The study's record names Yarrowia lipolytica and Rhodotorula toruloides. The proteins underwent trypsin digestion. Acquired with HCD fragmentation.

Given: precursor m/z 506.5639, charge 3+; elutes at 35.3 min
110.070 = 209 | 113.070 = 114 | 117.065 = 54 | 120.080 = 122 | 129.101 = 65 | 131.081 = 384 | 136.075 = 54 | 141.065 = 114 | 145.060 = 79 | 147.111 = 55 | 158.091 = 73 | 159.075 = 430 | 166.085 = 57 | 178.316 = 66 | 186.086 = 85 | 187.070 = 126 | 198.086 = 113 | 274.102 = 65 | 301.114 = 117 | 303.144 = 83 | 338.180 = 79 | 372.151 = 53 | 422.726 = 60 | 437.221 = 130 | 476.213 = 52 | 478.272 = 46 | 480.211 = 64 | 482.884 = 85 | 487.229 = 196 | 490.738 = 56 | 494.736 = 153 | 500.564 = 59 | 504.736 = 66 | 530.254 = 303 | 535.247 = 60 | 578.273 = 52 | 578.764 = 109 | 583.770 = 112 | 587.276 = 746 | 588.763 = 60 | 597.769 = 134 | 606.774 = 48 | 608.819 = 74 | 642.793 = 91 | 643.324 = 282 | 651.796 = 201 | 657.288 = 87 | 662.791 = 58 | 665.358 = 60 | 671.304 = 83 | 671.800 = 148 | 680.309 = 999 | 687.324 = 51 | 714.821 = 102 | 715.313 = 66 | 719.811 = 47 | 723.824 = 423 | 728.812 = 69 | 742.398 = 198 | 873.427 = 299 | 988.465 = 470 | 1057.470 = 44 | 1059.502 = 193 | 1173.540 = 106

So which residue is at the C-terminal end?
That is phenylalanine (F).

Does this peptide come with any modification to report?
The answer is no.

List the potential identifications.
ASGENADMVRPSHF
Match confidence: 0.99

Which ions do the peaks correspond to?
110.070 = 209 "immonium H" | 113.070 = 114 "unknown" | 117.065 = 54 "int(SG-CO)" | 120.080 = 122 "immonium F" | 129.101 = 65 "unknown" | 131.081 = 384 "a2+" | 136.075 = 54 "unknown" | 141.065 = 114 "b2-H2O+" | 145.060 = 79 "int(SG)" | 147.111 = 55 "unknown" | 158.091 = 73 "int(NA-CO)" | 159.075 = 430 "b2+" | 166.085 = 57 "y1+" | 178.316 = 66 "unknown" | 186.086 = 85 "int(NA)" | 187.070 = 126 "int(GE)" | 198.086 = 113 "b3-H2O+" | 274.102 = 65 "int(SGE)" | 301.114 = 117 "int(GEN)" | 303.144 = 83 "y2+" | 338.180 = 79 "unknown" | 372.151 = 53 "int(GENA)" | 422.726 = 60 "unknown" | 437.221 = 130 "y7++" | 476.213 = 52 "unknown" | 478.272 = 46 "unknown" | 480.211 = 64 "unknown" | 482.884 = 85 "y13+++" | 487.229 = 196 "y4+" | 490.738 = 56 "unknown" | 494.736 = 153 "y8++" | 500.564 = 59 "p-H2O+++" | 504.736 = 66 "unknown" | 530.254 = 303 "y9++" | 535.247 = 60 "unknown" | 578.273 = 52 "y10-H2O++" | 578.764 = 109 "y10-NH3++" | 583.770 = 112 "unknown" | 587.276 = 746 "y10++" | 588.763 = 60 "unknown" | 597.769 = 134 "unknown" | 606.774 = 48 "unknown" | 608.819 = 74 "unknown" | 642.793 = 91 "y11-H2O++" | 643.324 = 282 "y5+" | 651.796 = 201 "y11++" | 657.288 = 87 "unknown" | 662.791 = 58 "unknown" | 665.358 = 60 "unknown" | 671.304 = 83 "y12-H2O++" | 671.800 = 148 "y12-NH3++" | 680.309 = 999 "y12++" | 687.324 = 51 "unknown" | 714.821 = 102 "y13-H2O++" | 715.313 = 66 "y13-NH3++" | 719.811 = 47 "unknown" | 723.824 = 423 "y13++" | 728.812 = 69 "unknown" | 742.398 = 198 "y6+" | 873.427 = 299 "unknown" | 988.465 = 470 "y8+" | 1057.470 = 44 "unknown" | 1059.502 = 193 "y9+" | 1173.540 = 106 "y10+"